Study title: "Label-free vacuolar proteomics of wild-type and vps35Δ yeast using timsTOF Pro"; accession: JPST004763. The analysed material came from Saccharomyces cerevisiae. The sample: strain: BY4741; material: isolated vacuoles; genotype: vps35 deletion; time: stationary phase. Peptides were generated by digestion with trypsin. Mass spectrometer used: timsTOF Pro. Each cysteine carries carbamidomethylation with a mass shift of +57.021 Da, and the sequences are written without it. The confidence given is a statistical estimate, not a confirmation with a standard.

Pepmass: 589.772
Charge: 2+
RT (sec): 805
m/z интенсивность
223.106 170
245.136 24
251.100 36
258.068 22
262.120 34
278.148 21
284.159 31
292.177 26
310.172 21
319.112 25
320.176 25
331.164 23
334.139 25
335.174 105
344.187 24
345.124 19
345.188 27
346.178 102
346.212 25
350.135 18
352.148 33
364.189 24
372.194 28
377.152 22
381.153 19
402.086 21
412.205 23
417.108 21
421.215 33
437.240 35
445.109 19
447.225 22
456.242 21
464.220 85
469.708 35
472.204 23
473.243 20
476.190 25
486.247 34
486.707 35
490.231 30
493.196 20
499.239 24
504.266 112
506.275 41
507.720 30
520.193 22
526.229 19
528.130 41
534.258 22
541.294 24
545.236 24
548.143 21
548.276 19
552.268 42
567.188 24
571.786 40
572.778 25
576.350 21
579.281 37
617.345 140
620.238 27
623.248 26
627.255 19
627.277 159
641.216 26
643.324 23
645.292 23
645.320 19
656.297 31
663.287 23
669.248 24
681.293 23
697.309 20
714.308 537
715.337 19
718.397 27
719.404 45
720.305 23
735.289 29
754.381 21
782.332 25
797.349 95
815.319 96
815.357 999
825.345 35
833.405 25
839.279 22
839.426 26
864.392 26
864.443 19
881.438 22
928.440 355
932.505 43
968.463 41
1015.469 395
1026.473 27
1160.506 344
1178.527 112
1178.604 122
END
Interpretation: YSITSYEGMK
Estimated confidence: very high, 99%
PTMs: none | Molecular formula: C52H79N11O18S | Monoisotopic mass: 1177.5325 Da | Intensity explained: 56% | Bonds covered: 8 of 9 | Protein match: Lethal(2) giant larvae protein homolog SRO7 (SRO7, Q12038) | Organism: Saccharomyces cerevisiae | Neutral mass: 1177.529 Da | Stretches of unproven order: M9-K10
Fragment matches: 278.148: y2, 335.174: y3, 464.220: y4, 627.277: y5, 714.308: y6, 815.357: y7, 928.440: y8, 1015.469: y9, 251.100: b2, 364.189: b3, 552.268: b5, 715.337: b6, 797.349: y7-H2O, 499.239: y9-H2O++, 346.178: b3-H2O, 447.225: b4-H2O, 534.258: b5-H2O, 697.309: b6-H2O, 223.106: a2, 1178.527: prec, 334.139: int(TSY-H2O), 350.135: int(YEG), 352.148: int(TSY)